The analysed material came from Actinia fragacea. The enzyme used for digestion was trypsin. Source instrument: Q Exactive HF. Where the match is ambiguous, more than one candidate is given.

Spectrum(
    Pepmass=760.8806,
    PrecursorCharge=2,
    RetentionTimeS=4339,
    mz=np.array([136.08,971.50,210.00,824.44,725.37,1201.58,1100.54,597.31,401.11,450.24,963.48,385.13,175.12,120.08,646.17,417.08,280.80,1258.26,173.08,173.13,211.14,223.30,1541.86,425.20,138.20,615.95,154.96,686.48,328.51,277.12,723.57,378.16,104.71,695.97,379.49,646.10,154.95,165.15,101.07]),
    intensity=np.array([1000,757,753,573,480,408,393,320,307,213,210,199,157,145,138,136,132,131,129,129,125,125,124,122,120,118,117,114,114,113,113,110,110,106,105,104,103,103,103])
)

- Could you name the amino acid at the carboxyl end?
  Arginine, written R.

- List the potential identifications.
  VGYTEFVQFFQR (confidence 0.99)

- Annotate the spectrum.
  101.07 [imm. Q]; 120.08 [imm. F]; 136.08 [imm. Y]; 175.12 [y1]; 277.12 [int EF]; 378.16 [int TEF]; 450.24 [y3]; 597.31 [y4]; 725.37 [y5]; 824.44 [y6]; 971.50 [y7]; 1100.54 [y8]; 1201.58 [y9]

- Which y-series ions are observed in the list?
  y1, y3, y4, y5, y6, y7, y8 and y9.

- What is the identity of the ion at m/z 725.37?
  m/z: 725.37 | Ion: y5 | Description: the last 5 residues (QFFQR), charge 1+